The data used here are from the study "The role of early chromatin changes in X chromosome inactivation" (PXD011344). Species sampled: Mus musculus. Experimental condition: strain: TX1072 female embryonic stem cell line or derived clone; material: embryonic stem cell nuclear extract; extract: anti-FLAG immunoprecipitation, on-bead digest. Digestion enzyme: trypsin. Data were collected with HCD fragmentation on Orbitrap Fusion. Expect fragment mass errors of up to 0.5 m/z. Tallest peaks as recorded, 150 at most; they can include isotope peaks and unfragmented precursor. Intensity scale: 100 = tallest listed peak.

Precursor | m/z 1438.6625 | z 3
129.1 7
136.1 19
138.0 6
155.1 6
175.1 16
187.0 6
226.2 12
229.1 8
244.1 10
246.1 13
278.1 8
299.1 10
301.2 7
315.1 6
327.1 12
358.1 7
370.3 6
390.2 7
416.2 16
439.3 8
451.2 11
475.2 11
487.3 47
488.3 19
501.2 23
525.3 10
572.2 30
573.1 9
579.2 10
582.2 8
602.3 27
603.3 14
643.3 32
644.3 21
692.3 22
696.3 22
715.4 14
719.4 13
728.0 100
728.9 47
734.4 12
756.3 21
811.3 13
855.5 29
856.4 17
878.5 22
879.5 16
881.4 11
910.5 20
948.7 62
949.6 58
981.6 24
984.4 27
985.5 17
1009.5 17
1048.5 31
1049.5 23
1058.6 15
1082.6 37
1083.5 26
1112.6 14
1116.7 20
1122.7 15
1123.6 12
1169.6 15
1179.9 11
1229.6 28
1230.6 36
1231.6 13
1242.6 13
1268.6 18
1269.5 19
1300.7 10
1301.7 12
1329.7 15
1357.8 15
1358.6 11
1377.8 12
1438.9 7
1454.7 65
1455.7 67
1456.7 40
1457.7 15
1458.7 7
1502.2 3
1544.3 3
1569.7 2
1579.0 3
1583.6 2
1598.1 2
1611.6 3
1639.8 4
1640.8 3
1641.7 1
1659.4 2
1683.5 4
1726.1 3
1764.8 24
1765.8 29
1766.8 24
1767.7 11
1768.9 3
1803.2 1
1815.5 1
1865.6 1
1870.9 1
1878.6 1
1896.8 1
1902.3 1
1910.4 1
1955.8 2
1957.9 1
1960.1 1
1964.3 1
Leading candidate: FGMDKIYEGQVEVN[Deamidated]GGEYNVESIDGQPGAFTCYLDAGLAR 70% / FGMDKIYEGQVEVNGGEYNVESIDGQPGAFTCYLDAGLAR isolated at M+1 20%
Protein match: Large ribosomal subunit protein uL18 (Rpl5, P47962)
Residues: 113-152
Species: Mus musculus
Observed mass: 4312.966 Da
Peak assignments under the best match: 136.1: imm Y | 175.1: y1 | 187.0: b2-H2O | 229.1: y2-NH3 | 244.1: y5(2+) | 246.1: y2 | 358.1: y7(2+) | 416.2: y4 | 451.2: b4 | 487.3: y5 | 488.3: y5 iso1 | 579.2: b5 | 602.3: y6 | 603.3: y6 iso1 | 692.3: b6 | 715.4: y7 | 728.0: y14(2+) | 855.5: b7 | 856.4: b7 iso1 | 878.5: y8 | 879.5: y8 iso1 | 981.6: y9 | 984.4: b8 | 985.5: b8 iso1 | 1009.5: b18(2+) | 1082.6: y10 | 1083.5: y10 iso1 | 1169.6: b10 | 1229.6: y11 | 1230.6: y23(2+) | 1268.6: b11 | 1300.7: y12 | 1357.8: y13 or b25-H2O(2+) | 1454.7: y14 | 1455.7: y14 iso1 | 1611.6: b14 | 1639.8: y16